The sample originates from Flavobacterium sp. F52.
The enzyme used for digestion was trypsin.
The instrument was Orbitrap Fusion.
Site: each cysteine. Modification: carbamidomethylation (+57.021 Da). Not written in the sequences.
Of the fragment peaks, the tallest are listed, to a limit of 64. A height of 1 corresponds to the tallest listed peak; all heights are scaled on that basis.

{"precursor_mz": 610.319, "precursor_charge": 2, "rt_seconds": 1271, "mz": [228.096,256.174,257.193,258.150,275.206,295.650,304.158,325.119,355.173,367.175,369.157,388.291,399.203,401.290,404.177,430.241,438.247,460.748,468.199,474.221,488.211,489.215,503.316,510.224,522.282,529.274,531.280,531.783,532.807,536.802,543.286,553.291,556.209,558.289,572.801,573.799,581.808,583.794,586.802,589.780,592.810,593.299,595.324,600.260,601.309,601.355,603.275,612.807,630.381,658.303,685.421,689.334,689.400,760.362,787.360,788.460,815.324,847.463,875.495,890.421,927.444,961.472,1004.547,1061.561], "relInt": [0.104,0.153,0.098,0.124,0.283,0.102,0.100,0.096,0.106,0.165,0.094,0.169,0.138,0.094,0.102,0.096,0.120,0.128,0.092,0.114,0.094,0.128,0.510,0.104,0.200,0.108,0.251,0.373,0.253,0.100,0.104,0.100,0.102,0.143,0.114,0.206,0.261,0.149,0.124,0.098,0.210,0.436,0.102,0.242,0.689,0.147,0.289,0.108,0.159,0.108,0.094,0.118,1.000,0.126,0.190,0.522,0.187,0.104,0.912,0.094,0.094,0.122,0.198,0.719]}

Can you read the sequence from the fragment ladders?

The precursor ion (m/z 610.319, charge 2+) has a neutral mass of 1218.623 Da.

y ladder, starting at 19.018 for water plus a proton, read from the C-terminus:
y2 275.206: +256.188 = maybe K + K
y3 388.291: +113.085 = L/I
y4 503.316: +115.025 = D
y5 689.400: +186.084 = W
y6 788.460: +99.060 = V
y7 875.495: +87.035 = S
y8 1004.547: +129.052 = E
y9 1061.561: +57.014 = G
Last y ion to whole peptide (MH+): 158.07 = tentatively A + S, or G + T, order unknown

That gives <gap 158.07>GESVWDL<gap 256.188>; these steps do not settle the rest. I and L are not distinguished.

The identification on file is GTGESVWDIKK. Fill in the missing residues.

158.07: GT, 158.069 by calculation
256.188: KK, 256.190 by calculation
The whole peptide comes to 1218.624 Da, against 1218.623 measured.

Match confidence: firm
Annotation: {"y2": 275.206, "y3": 388.291, "y7++": 438.247, "internal-SVWD": 488.211, "y4": 503.316, "y9-H2O++": 522.282, "y9++": 531.280, "y10-H2O++": 572.801, "y10++": 581.808, "prec-H2O++": 601.309, "y5": 689.400, "y6": 788.460, "y7": 875.495, "y8": 1004.547, "y9": 1061.561}